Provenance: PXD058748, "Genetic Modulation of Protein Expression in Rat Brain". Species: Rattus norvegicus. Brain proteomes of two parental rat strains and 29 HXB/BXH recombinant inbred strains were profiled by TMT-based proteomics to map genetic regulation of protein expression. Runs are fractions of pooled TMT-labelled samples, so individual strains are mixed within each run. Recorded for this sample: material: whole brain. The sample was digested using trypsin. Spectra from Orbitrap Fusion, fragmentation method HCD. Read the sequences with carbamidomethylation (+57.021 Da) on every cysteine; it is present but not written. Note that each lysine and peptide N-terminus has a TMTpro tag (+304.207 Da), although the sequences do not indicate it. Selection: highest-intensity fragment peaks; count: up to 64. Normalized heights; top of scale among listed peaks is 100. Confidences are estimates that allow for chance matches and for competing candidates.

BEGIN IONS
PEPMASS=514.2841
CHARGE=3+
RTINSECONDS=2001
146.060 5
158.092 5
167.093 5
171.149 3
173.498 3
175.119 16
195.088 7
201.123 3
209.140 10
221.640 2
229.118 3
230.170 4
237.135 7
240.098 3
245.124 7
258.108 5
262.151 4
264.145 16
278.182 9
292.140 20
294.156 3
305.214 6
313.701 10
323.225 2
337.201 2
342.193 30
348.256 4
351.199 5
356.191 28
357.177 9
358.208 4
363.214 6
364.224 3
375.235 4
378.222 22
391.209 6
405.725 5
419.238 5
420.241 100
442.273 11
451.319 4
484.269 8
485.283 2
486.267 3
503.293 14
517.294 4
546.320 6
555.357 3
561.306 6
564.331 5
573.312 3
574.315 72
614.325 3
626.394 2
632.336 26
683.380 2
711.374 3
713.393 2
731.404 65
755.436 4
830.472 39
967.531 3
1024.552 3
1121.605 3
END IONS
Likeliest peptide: DPGHVVEQLSR, 99%
Precursor error: -1.6 ppm
Taxon: Rattus norvegicus
Stretches of unproven order: none
Fragment annotation: y1-NH3 = 158.092, int GH-CO = 167.093, y1 = 175.119, int GH = 195.088, int LS = 201.123, int HV-CO = 209.140, int VE = 229.118, int HV = 237.135, int EQ-H2O = 240.098, y2-NH3 = 245.124, int EQ = 258.108, y2 = 262.151, int PGH = 292.140, int GHV = 294.156, cleaved tag = 305.214, b4²⁺ = 356.191, int VEQ = 357.177, y3-NH3 = 358.208, y3 = 375.235, int PGHV = 391.209, b5²⁺ = 405.725, b1 = 420.241, y8²⁺ = 484.269, y4-H2O = 485.283, y4-NH3 = 486.267, y4 = 503.293, b2 = 517.294, a3 = 546.320, y10²⁺ = 561.306, b3 = 574.315, y5-H2O = 614.325, y5 = 632.336, a4 = 683.380, b4 = 711.374, y6-H2O = 713.393, y6 = 731.404, y7 = 830.472, y8 = 967.531, y9 = 1024.552, y10 = 1121.605